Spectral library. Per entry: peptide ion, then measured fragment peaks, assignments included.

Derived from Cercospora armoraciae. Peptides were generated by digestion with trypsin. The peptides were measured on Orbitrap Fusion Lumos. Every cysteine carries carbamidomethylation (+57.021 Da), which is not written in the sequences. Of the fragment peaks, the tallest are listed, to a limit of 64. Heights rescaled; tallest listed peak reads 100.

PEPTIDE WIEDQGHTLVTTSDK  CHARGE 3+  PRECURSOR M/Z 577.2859
110.071(33%) imm(H)
120.081(76%)
129.102(59%) y1-H2O
130.083(78%)
132.081(41%)
136.076(64%)
141.103(6%)
144.081(8%)
147.113(72%) y1
158.093(7%)
159.092(85%) imm(W)
169.097(6%)
170.062(100%)
175.120(33%)
187.097(36%)
200.144(30%)
201.124(10%)
210.128(7%)
213.088(8%)
215.139(9%)
226.119(10%)
227.154(14%)
230.125(20%)
239.014(14%)
246.157(13%)
248.153(42%)
249.164(14%)
255.150(93%)
256.166(14%)
261.082(32%)
262.140(31%) y2
272.176(79%) a2
283.144(47%)
319.140(45%)
349.172(40%) y3
355.068(7%)
362.246(7%)
367.125(9%)
395.228(7%)
450.220(24%) y4
459.112(12%)
472.291(9%)
492.262(12%) y9-H2O^2+
495.370(7%)
513.720(24%)
532.350(9%)
551.269(52%) y5
563.316(8%)
650.342(14%) y6
651.327(13%) y12^2+
652.315(8%)
668.265(11%)
706.836(11%) y13-H2O^2+
707.328(16%) y13-NH3^2+
738.185(9%)
781.350(11%)
841.400(12%)
864.465(36%) y8
865.481(13%)
880.433(7%)
1004.451(9%)
1058.560(9%) y10
1233.532(8%)
1594.993(8%)
Confidence in the match: very strong, 99%

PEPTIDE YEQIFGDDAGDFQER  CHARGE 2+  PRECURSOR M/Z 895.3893
110.072(4%)
120.082(31%) imm(F)
127.628(2%)
129.082(9%)
130.066(5%)
133.052(4%)
136.076(64%) imm(Y)
141.066(2%)
147.076(4%)
155.082(3%)
158.092(4%) y1-NH3
159.091(4%)
170.061(12%)
173.056(2%) int GD
175.119(22%) y1
183.149(2%)
196.144(7%)
197.129(12%)
214.156(25%) int QI-CO
224.140(5%)
230.113(3%) int EQ-CO
240.098(13%) int EQ-H2O
242.150(6%) int QI
258.108(18%) int EQ
265.118(49%) a2
283.143(6%)
293.113(75%) b2
304.161(4%) y2
310.140(6%)
311.139(4%)
353.181(12%)
371.199(4%)
372.127(9%)
379.193(3%)
386.211(4%)
389.222(4%)
393.178(4%) a3
403.154(3%)
421.171(93%) b3
432.220(4%) y3
435.151(5%) int FGDD
440.185(6%)
476.195(3%)
523.218(4%)
534.253(14%) b4
579.288(71%) y4
607.694(3%)
676.289(4%)
682.361(5%)
694.314(4%) y5
742.875(20%)
751.336(33%) y6
783.711(4%)
822.378(82%) y7
937.403(49%) y8
1052.438(20%)
1109.446(100%) y10
1111.437(5%)
1256.516(95%) y11
1265.572(4%)
1369.602(19%) y12
Confidence in the match: very strong, 99%